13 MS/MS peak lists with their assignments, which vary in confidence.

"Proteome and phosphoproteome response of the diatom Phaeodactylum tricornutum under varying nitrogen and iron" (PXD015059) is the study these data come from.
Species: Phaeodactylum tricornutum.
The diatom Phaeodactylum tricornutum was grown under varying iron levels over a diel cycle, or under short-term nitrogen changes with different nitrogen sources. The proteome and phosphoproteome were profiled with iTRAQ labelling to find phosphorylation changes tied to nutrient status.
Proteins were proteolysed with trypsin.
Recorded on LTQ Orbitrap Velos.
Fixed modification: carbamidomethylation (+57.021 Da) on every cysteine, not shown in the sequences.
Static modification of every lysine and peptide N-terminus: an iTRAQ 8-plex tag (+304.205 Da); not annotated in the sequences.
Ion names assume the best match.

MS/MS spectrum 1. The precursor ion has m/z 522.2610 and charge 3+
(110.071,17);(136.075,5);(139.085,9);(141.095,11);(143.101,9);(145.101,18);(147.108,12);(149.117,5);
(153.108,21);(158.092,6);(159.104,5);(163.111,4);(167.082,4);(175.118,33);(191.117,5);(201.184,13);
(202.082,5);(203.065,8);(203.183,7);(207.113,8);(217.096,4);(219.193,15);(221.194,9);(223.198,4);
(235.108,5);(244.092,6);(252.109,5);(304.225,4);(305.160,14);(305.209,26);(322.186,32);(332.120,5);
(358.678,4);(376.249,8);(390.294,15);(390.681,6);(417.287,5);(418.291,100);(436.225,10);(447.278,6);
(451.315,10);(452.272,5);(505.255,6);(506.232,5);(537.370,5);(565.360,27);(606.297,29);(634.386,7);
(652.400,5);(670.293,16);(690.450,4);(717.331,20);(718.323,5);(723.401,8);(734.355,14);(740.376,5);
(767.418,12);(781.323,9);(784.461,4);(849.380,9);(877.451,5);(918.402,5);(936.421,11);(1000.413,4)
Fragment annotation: y1 175.12; y2 322.19; y3 436.23; y5 670.29; y8 1000.41; b1 418.29; b2 565.36; b3 652.40; b4 767.42; y1-NH3 158.09; y2-NH3 305.16; y4-H2O 505.26; y4-NH3 506.23; y5-CH4SO 606.30; y6-CH4SO 734.36; y6-NH3 781.32; y6-H2O 2+ 390.68; y7-CH4SO 849.38; b3-H2O 634.39; b5-H2O 877.45; a1 390.29; a2 537.37; int. SN 202.08; int. SD 203.07; int. FS-CO 207.11; int. FS-H2O 217.10; int. FS 235.11; int. DQ 244.09; tag ion 305.21
Sequences that fit:
1. IFSDQM(ox)SNFR	0.99
Formula: C61[13C]7H105N18[15N]O21S
Error: -3.0 ppm

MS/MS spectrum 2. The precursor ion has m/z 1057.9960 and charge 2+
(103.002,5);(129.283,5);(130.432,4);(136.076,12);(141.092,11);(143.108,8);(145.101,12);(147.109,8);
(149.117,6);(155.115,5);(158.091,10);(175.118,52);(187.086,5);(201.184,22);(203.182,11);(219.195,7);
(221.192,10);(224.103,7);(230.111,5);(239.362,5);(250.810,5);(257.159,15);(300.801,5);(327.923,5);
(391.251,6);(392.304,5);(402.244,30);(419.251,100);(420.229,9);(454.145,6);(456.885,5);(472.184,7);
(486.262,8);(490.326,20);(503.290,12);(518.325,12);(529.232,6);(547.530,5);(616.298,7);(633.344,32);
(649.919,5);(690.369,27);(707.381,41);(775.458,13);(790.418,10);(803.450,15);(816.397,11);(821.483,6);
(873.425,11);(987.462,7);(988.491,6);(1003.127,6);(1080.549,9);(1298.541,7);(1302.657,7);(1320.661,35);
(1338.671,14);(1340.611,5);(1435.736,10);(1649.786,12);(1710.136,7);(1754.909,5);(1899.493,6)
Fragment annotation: y1 175.12; y4 402.24; y5 503.29; y7 707.38; b1 419.25; b2 518.33; b3 633.34; b4 690.37; b5 803.45; b7 1080.55; y1-NH3 158.09; y2-NH3 257.16; y5-NH3 486.26; y8-H3PO4 790.42; a2 490.33; a5 775.46; int. TGA 230.11; immonium Y 136.08
Sequences that fit:
1. NVDGLYNM(ox)T(ph)GFTGAVR	0.98
Formula: C81[13C]7H140N24[15N]O31PS
Error: -1.7 ppm

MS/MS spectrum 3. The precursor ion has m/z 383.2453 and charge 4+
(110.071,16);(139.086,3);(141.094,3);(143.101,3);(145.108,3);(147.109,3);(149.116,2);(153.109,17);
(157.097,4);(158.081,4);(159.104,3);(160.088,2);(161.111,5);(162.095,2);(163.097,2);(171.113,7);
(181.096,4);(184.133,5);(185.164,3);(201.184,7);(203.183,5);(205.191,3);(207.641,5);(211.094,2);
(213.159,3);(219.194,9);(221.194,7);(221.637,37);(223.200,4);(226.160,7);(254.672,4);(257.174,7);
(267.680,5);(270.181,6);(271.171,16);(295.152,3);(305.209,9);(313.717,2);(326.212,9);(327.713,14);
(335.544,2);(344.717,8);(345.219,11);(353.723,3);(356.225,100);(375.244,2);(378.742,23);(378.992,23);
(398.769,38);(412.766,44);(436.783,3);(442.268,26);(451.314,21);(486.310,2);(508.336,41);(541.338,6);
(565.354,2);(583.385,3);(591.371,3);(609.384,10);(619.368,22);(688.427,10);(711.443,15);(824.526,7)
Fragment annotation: y1 451.31; y1 2+ 226.16; y2 508.34; y2 2+ 254.67; y3 609.38; y4 2+ 353.72; b1 442.27; b1 2+ 221.64; b2 541.34; b2 2+ 271.17; b3 2+ 327.71; b4 711.44; b4 2+ 356.23; b5 824.53; b5 2+ 412.77; y3-H2O 591.37; y4-H2O 688.43; y4-H2O 2+ 344.72; y7-H2O 2+ 486.31; parent-H2O 4+ 378.74; parent-NH3 4+ 378.99; int. LG 171.11; int. VL-CO 185.16; int. VL 213.16; int. VLG 270.18; immonium H 110.07; tag ion 305.21
Sequences that fit:
1. HVLGLPTGK	0.99
Formula: C56[13C]14H120N18[15N]2O17
Error: -1.9 ppm

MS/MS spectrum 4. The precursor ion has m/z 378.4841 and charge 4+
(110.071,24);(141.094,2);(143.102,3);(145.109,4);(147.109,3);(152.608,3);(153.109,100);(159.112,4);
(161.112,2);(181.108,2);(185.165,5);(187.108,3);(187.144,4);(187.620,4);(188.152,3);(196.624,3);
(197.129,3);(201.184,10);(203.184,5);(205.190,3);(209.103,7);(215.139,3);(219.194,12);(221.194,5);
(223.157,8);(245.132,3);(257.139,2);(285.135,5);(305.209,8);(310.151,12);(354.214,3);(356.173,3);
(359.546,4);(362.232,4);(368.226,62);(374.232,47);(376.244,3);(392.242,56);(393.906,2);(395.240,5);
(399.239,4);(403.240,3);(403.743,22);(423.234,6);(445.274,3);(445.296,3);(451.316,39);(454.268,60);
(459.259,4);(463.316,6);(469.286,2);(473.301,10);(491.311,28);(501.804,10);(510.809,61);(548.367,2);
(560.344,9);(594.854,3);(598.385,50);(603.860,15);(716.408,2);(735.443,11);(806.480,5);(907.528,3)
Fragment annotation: y1 451.32; y2 598.39; y3 735.44; y3 2+ 368.23; y4 806.48; y4 2+ 403.74; y5 907.53; y5 2+ 454.27; y6 2+ 510.81; y7 2+ 560.34; b1 392.24; b2 491.31; y6-H2O 2+ 501.80; b2-H2O 473.30; a2 463.32; parent-NH3 4+ 374.23; int. AH-CO 181.11; int. LT-CO 187.14; int. LT-H2O 197.13; int. AH 209.10; int. LT 215.14; int. HF-CO 257.14; int. HF 285.14; int. TAH 310.15; int. AHF 356.17; int. LTAH 423.23; immonium H 110.07; tag ion 305.21
Sequences that fit:
1. SVLTAHFK	0.99
Formula: C56[13C]14H115N17[15N]2O17
Error: -3.7 ppm

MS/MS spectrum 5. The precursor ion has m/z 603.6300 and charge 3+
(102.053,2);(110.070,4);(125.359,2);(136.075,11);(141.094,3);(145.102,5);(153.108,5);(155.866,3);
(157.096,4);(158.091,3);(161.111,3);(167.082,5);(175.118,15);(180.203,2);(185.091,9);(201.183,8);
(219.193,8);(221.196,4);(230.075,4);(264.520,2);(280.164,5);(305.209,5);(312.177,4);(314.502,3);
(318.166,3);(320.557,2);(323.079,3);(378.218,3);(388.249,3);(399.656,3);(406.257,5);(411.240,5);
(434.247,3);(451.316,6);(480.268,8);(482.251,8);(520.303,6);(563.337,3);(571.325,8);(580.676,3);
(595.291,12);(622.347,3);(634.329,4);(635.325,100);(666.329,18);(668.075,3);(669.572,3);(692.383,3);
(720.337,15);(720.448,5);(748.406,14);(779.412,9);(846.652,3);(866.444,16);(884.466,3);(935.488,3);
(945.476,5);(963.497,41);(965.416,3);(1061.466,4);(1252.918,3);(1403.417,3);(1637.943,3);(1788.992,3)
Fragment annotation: y1 175.12; y2 312.18; y3 411.24; y9 1061.47; b1 406.26; b2 520.30; b3 635.33; b4 748.41; y1-NH3 158.09; y4-H3PO4 480.27; y5-H3PO4 595.29; y6-H3PO4 666.33; y7-H3PO4 779.41; y8-H3PO4 866.44; y9-H3PO4 963.50; y9-H3PO4 2+ 482.25; int. PS-CO 157.10; int. PS-H2O 167.08; int. PS 185.09; int. ND 230.08; immonium H 110.07; tag ion 305.21
Sequences that fit:
1. TNDIPSLADS(ph)VHR	0.99
Formula: C66[13C]7H122N22[15N]O28P
Error: -5.0 ppm

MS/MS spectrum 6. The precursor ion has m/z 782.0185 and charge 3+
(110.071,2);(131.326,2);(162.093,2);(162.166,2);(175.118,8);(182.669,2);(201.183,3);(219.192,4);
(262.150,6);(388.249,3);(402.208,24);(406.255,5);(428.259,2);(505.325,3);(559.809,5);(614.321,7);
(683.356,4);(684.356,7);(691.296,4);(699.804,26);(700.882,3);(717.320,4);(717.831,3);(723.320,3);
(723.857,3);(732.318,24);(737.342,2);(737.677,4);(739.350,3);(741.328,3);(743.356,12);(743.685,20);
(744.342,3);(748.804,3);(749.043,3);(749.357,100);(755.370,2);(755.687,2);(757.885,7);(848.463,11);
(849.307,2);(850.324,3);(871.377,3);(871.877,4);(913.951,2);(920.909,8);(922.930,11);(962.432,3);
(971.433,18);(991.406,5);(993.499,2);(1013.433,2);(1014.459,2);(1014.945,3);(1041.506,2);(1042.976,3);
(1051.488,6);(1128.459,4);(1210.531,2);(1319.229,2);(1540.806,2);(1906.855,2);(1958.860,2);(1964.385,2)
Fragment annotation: y1 175.12; y2 262.15; y13 2+ 748.80; b1 406.26; b2 505.33; b5 848.46; b7 2+ 559.81; b11 2+ 757.89; b14 2+ 922.93; y4-H3PO4 402.21; y7-H3PO4 732.32; y10-H3PO4 991.41; y11-H3PO4 1128.46; y13-H3PO4 2+ 699.80; y16-H3PO4 2+ 871.38; y17-H3PO4 2+ 920.91; parent-H3PO4 3+ 749.36; immonium H 110.07; y16-H3PO4 2+ isotope 871.88
Sequences that fit:
1. TVVEDNRHSGDSQDAS(ph)SR	0.95
2. TVVEDNRHSGDSQDASS(ph)R	0.05
Formula: C82[13C]7H147N31[15N]O40P
Error: -2.5 ppm

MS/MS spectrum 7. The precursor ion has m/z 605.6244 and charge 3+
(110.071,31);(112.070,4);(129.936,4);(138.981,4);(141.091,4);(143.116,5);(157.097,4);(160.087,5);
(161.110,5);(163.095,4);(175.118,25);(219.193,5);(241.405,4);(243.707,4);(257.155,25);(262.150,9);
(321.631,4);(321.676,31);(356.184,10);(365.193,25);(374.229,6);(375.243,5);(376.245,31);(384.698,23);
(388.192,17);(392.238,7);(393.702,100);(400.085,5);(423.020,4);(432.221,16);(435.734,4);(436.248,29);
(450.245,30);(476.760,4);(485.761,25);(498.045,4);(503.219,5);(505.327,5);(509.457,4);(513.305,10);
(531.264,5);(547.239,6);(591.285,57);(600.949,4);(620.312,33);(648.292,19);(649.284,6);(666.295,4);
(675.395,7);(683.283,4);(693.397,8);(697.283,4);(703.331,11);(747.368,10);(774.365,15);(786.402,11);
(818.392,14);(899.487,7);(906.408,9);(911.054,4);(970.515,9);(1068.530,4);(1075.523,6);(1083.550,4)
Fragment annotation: y1 175.12; y2 262.15; b1 376.25; b2 513.31; b2 2+ 257.16; b3 2+ 321.68; b4 2+ 365.19; b5 786.40; b5 2+ 393.70; b6 899.49; b6 2+ 450.25; b7 970.52; b7 2+ 485.76; y4-H3PO4 432.22; y5-H3PO4 547.24; y6-H3PO4 648.29; y7-H3PO4 747.37; y8-H3PO4 818.39; y11-H3PO4 1075.52; b4-H2O 2+ 356.18; b5-H2O 2+ 384.70; b7-H2O 2+ 476.76; immonium H 110.07
Sequences that fit:
1. AHESGLAVTDTS(ph)SR	0.70
2. AHESGLAVTDT(ph)SSR	0.20
3. AHESGLAVTDTSS(ph)R	0.10

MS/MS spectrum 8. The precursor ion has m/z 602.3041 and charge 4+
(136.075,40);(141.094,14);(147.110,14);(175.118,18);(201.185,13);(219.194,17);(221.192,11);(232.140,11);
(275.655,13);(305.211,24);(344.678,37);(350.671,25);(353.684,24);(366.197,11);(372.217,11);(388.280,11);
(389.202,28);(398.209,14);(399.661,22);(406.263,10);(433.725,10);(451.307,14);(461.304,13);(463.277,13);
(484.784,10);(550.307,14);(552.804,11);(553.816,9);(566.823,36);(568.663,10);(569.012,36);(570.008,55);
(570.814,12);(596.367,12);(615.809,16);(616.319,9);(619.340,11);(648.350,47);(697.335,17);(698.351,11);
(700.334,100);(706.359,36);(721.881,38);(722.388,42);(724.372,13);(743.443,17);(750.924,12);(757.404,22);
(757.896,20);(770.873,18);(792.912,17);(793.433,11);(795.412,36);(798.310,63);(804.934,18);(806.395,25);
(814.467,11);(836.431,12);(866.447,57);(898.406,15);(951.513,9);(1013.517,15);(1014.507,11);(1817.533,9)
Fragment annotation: y1 175.12; y2 232.14; y7 798.31; y7 2+ 399.66; y8 2+ 615.81; y9 2+ 697.34; y10 2+ 770.87; y11 2+ 806.40; b1 406.26; b2 463.28; b3 550.31; b5 724.37; b6 795.41; b7 866.45; b8 1013.52; b10 2+ 804.93; y7-H3PO4 700.33; y7-H3PO4 2+ 350.67; y8-H3PO4 2+ 566.82; y9-H3PO4 2+ 648.35; y10-H3PO4 2+ 721.88; y11-H3PO4 2+ 757.40; y12-H3PO4 2+ 792.91; y13-H3PO4 2+ 836.43; b4-H2O 619.34; b5-H2O 706.36; int. YK 596.37; int. AFYK 814.47; immonium Y 136.08; tag ion 305.21; y10-H3PO4 2+ isotope 722.39
Sequences that fit:
1. TGSSSAAFYKPSSQS(ph)GR	0.45
2. TGSSSAAFYKPSS(ph)QSGR	0.35
3. TGSSSAAFYKPS(ph)SQSGR	0.20

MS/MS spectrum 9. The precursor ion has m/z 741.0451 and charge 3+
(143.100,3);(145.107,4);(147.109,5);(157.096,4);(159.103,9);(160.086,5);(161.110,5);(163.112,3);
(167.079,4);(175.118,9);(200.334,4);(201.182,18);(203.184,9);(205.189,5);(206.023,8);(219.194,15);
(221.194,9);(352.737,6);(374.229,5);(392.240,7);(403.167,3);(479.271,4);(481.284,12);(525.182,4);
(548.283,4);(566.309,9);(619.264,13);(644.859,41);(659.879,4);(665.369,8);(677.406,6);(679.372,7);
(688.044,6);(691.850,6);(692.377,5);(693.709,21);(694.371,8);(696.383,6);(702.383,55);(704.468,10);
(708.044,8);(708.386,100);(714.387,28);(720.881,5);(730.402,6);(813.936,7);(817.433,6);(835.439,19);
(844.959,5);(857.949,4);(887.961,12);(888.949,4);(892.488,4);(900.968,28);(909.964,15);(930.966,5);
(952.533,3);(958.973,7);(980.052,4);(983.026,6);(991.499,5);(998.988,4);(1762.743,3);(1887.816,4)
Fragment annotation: y1 175.12; y3 704.47; y3 2+ 352.74; y5 2+ 481.28; y8 2+ 644.86; b1 392.24; b2 479.27; b3 566.31; b4 665.37; y9-H3PO4 2+ 679.37; b6-H3PO4 835.44; parent-H3PO4 3+ 708.39
Sequences that fit:
1. SSSVTS(ph)PTEQEPKR	0.95
Formula: C76[13C]14H154N25[15N]2O35P
Error: -5.1 ppm

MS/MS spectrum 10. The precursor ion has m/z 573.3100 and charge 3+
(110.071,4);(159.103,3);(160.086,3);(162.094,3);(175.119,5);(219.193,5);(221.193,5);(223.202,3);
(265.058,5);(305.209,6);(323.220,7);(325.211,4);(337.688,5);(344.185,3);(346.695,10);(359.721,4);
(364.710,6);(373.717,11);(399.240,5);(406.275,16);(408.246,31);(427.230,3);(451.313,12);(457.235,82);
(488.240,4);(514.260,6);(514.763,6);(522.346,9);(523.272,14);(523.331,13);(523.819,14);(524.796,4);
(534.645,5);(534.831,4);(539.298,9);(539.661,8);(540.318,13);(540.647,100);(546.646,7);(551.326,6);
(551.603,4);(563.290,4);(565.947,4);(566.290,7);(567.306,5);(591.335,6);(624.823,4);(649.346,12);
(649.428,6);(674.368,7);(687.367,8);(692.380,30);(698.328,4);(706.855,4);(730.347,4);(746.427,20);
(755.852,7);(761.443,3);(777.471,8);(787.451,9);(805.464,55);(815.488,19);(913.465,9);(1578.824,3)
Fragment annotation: y1 451.31; y3 2+ 325.21; y5 913.47; y5 2+ 457.24; b3 591.34; b4 692.38; b5 805.46; y4-H3PO4 2+ 359.72; y5-H3PO4 815.49; y5-H3PO4 2+ 408.25; b4-H2O 674.37; b5-H2O 787.45; a5 777.47; parent-H3PO4 3+ 540.65; parent-H2O 3+ 567.31; int. PS(ph) 265.06; tag ion 305.21
Sequences that fit:
1. TANTLPS(ph)PTK	0.90
Formula: C58[13C]14H125N18[15N]2O25P
Error: -11.1 ppm

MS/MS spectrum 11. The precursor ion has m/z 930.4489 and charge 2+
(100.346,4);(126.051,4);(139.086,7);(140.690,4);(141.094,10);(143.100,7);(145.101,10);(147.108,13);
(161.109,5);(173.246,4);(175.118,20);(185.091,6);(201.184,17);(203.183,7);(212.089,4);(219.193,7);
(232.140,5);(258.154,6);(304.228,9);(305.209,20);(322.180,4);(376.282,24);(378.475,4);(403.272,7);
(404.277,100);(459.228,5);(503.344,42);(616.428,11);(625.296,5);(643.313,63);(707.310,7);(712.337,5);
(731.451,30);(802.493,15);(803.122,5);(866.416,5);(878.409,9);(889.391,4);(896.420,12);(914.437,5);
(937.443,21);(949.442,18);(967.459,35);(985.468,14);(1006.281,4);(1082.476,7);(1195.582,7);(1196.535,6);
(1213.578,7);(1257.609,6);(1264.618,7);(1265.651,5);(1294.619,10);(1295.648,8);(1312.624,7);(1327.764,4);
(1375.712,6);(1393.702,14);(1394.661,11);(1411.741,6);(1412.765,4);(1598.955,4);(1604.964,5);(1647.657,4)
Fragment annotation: y1 175.12; y6 707.31; b1 404.28; b2 503.34; b3 616.43; b4 731.45; b5 802.49; y2-CH4SO 258.15; y4-CH4SO 459.23; y6-CH4SO 643.31; a1 376.28; tag ion 305.21
Sequences that fit:
1. VVIDAPSS(ph)PSNSM(ox)R	0.70
2. VVIDAPS(ph)SPSNSM(ox)R	0.25

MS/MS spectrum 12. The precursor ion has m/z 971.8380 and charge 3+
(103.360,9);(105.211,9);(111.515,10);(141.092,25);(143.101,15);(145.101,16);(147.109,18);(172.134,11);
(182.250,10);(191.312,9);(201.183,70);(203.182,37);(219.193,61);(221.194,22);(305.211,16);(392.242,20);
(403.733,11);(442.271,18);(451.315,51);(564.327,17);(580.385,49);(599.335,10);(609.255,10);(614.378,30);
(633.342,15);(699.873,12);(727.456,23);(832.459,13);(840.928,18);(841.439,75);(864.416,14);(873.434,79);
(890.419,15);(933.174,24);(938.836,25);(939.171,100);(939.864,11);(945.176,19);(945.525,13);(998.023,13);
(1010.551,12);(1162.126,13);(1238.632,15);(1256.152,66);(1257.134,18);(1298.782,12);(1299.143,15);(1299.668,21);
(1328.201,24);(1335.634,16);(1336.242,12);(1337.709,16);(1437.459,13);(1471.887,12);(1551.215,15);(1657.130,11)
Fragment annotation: y1 451.32; y2 614.38; y3 727.46; y4 2+ 580.39; y12 2+ 1010.55; b1 392.24; b3 564.33; y15-H3PO4 2+ 1162.13; b4-H3PO4 633.34; parent-H3PO4 3+ 939.17; tag ion 305.21
Sequences that fit:
1. STAS(ph)YDTTSVQNDKLYK	0.65
2. STASY(ph)DTTSVQNDKLYK	0.25

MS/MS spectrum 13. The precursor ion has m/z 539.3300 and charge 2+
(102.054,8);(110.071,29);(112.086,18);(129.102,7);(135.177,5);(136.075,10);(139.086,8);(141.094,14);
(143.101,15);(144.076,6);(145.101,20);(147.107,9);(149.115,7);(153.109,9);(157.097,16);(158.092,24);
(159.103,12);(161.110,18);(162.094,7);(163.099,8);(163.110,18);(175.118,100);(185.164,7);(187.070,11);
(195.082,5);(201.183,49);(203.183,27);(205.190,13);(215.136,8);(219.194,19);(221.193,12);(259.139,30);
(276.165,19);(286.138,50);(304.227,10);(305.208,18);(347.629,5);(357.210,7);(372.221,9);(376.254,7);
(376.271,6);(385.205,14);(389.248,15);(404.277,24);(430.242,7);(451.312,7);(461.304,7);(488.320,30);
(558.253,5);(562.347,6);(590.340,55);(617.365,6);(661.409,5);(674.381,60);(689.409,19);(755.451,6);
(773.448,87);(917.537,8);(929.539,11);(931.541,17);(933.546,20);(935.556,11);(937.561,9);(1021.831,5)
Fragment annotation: y1 175.12; y2 276.17; y3 389.25; y4 488.32; y5 617.37; y6 674.38; b1 404.28; b2 461.30; b3 590.34; b4 689.41; y1-NH3 158.09; y2-NH3 259.14; y3-NH3 372.22; a3 562.35; int. GEV 286.14; immonium E 102.05; immonium R-NH3 112.09
Sequences that fit:
1. VGEVITR	0.99
Formula: C40[13C]7H84N13[15N]O14
Error: -3.9 ppm